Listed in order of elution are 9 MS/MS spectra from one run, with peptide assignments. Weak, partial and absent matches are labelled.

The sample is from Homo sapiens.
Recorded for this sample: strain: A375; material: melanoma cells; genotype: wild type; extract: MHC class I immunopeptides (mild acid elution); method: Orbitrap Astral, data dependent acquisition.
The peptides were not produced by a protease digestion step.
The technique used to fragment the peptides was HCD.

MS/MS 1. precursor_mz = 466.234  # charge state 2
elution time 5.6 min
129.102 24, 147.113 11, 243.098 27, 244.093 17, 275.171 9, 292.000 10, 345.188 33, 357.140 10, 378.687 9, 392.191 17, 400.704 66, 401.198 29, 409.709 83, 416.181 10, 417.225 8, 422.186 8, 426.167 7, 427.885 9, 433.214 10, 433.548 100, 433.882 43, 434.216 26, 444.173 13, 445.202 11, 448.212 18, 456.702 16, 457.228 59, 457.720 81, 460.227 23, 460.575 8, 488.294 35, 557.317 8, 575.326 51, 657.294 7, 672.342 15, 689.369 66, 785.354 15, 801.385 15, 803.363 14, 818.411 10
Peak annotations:
y1 +K	147.113
y3 +AG	275.171
y5 +GR	488.294
y6 +S	575.326
y7 +N	689.369
y7++	345.188
y8 +E	818.411
y8++	409.709
b2 +(ac)-AE	243.098
b3 +N	357.140
b4 +S	444.173
b6 +GR	657.294
b8 +AG	785.354
y1-H2O	129.102
y6-H2O	557.317
y7-NH3	672.342
y8-NH3	801.385
y8-H2O++	400.704
y8-NH3++	401.198
precursor-H2O++	457.228
precursor-NH3++	457.720
internal-EN	244.093
Proposed peptides:
- (ac)-AENSGRAGK (confidence 99%)
Cleavages seen: 6 of 8
Order not fixed by the main ion series: G5-R6, A7-G8

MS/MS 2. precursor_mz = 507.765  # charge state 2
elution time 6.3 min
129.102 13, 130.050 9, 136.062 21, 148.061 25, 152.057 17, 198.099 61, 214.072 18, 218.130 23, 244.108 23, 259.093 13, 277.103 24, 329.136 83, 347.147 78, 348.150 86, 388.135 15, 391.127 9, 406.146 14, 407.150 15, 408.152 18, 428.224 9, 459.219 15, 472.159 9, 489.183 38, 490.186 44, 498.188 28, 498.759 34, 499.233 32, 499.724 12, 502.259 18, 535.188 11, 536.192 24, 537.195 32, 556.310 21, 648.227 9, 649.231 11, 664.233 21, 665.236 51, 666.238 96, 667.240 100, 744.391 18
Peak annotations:
y6	556.310
y8 +TS	744.391
b5	459.219
precursor-H2O++	498.759
Proposed peptides:
- AAQTSPSPKAG (confidence 30%)

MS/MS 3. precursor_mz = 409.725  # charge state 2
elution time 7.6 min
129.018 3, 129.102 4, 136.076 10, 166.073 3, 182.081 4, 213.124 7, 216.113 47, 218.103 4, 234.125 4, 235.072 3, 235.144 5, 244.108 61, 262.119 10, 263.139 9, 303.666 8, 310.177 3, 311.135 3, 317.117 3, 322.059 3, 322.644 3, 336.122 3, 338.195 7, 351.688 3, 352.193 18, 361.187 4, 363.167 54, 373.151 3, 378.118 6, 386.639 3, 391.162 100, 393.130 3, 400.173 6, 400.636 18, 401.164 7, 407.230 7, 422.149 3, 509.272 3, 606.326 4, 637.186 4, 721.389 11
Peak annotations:
y2 +PP	213.124
y3 +P	310.177
y4 +P	407.230
y8	721.389
b6	509.272
b7 +P	606.326
Proposed peptides:
- PSGLGPPPP (confidence 65%)
- PLGSGPPPP (confidence 10%)
- PGEKPPPP (confidence 5%)
- PGAVSPPPP (confidence 5%)
The fragments do not clearly separate these candidates.

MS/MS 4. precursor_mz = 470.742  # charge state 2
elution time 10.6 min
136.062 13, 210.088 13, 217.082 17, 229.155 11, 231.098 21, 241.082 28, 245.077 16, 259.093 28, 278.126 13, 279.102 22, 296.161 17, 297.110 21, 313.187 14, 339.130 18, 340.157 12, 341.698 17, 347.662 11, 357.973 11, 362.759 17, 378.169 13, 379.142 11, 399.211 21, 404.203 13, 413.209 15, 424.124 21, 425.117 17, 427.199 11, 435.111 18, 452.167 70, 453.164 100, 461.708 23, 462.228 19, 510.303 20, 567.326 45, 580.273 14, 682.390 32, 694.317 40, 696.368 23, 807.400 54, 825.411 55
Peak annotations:
y2 +LP	229.155
y6++	313.187
y7 +G	682.390
y7++	341.698
b2 +EE	259.093
b8	825.411
b8++	413.209
b2-H2O	241.082
b6-H2O	580.273
b7-H2O	694.317
b7-H2O++	347.662
b8-H2O	807.400
b8-H2O++	404.203
a2	231.098
precursor-NH3++	462.228
internal-PGKNL	510.303
Proposed peptides:
- EEGPGKNLP (confidence 85%)
Cleavages seen: 4 of 8
Order not fixed by the main ion series: P4-N7

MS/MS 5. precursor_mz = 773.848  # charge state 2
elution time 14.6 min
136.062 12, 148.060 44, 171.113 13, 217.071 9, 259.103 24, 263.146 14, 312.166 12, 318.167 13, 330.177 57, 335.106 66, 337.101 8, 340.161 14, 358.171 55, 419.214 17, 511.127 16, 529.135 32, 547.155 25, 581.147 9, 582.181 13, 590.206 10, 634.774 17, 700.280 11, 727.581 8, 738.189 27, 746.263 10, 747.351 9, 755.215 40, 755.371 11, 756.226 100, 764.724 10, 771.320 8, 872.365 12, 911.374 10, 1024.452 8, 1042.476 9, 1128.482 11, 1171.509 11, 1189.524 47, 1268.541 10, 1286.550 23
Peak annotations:
y1 +E	148.060
y3 +GL	318.167
y4 +T	419.214
y7 +EQA	747.351
y11	1189.524
b4	259.103
b5 +V	358.171
b12	1128.482
b14 +TG	1286.550
y11-H2O	1171.509
b5-H2O	340.161
b10-H2O	911.374
b14-H2O	1268.541
a5	330.177
internal-PTDEEQ	700.280
Proposed peptides:
- SGGGVPTDEEQATGLE (confidence 90%)
Cleavages seen: 7 of 15
Order not fixed by the main ion series: S1-G4, P6-E9, E10-A12

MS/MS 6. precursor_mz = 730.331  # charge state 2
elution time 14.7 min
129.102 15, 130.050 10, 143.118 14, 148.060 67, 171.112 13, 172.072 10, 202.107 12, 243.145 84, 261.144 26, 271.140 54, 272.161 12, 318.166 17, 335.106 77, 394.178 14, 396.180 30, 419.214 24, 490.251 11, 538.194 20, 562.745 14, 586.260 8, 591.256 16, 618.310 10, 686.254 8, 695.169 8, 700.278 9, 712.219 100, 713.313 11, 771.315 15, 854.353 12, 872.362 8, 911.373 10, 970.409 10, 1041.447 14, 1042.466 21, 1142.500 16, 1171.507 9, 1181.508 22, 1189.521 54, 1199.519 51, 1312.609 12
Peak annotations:
y1 +E	148.060
y2 +L	261.144
y3 +G	318.166
y4 +T	419.214
y5 +A	490.251
y6 +Q	618.310
y11	1189.521
b3 +GGG	172.072
b4 +V	271.140
b8	713.313
b10 +EQ	970.409
b11 +A	1041.447
b12 +T	1142.500
b13 +G	1199.519
b14 +L	1312.609
y1-H2O	130.050
y11-H2O	1171.507
b13-H2O	1181.508
a4	243.145
internal-GL-CO	143.118
internal-GL	171.112
internal-TGL	272.161
internal-PTDEEQ	700.278
Proposed peptides:
- GGGVPTDEEQATGLE (confidence 99%)
Cleavages seen: 9 of 14
Order not fixed by the main ion series: P5-E8

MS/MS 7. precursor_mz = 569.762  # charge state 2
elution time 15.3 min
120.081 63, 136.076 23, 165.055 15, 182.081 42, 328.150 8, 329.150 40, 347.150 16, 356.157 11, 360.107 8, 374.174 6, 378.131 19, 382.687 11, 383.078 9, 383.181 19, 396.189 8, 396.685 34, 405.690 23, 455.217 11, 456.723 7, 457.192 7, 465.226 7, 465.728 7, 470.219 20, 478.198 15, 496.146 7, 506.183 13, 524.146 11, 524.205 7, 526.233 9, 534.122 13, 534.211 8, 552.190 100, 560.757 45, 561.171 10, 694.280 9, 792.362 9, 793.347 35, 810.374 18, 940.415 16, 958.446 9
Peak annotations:
y1 +Y	182.081
y2 +F	329.150
b6++	356.157
b7 +V	810.374
b7++	405.690
b6-NH3	694.280
b6-H2O++	347.150
b7-H2O	792.362
b7-NH3	793.347
b7-H2O++	396.685
b8-NH3	940.415
b8-H2O++	470.219
precursor-H2O++	560.757
imm F	120.081
imm Y	136.076
Proposed peptides:
- QTETHNVFY (confidence 85%)
Cleavages seen: 3 of 8
Order not fixed by the main ion series: Q1-N6

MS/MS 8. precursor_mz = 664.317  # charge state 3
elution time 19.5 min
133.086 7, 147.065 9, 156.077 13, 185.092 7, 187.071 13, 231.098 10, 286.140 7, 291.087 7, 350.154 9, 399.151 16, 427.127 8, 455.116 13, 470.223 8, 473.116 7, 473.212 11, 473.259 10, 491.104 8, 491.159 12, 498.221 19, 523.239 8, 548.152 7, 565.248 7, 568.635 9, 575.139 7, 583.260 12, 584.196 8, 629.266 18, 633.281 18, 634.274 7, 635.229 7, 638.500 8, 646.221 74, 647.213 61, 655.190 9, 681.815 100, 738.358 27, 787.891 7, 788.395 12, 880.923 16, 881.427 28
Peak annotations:
y1 +H	156.077
y11++	681.815
y12++ +I	738.358
y13++ +V	787.891
y15++ +GE	880.923
b2 +ET	231.098
b4-H2O	399.151
b5-H2O	498.221
internal-GEV	286.140
y13++ iso1	788.395
y15++ iso1	881.427
Proposed peptides:
- ETGEVIPPMKEFPDQHH (confidence 90%)
Cleavages seen: 5 of 16
Order not fixed by the main ion series: E1-T2, G3-E4, P7-H16

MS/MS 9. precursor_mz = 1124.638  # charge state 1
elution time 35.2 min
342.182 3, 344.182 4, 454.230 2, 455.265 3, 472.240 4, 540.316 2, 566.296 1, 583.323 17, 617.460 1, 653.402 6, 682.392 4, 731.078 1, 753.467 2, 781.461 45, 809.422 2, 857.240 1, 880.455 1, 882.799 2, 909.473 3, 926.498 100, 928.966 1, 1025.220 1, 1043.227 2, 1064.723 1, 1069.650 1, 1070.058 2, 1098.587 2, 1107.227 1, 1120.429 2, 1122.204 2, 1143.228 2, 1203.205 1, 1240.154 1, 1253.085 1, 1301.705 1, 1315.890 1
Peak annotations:
y3 +PEV	344.182
y4 +Q	472.240
y8	926.498
b5	540.316
b6 +L	653.402
b7 +Q	781.461
y4-H2O	454.230
y8-NH3	909.473
a7	753.467
internal-PPF	342.182
internal-PPFL	455.265
internal-PPFLQ	583.323
Proposed peptides:
- VVPPFLQPEV (confidence 90%)
Cleavages seen: 4 of 9
Order not fixed by the main ion series: P3-F5, P8-V10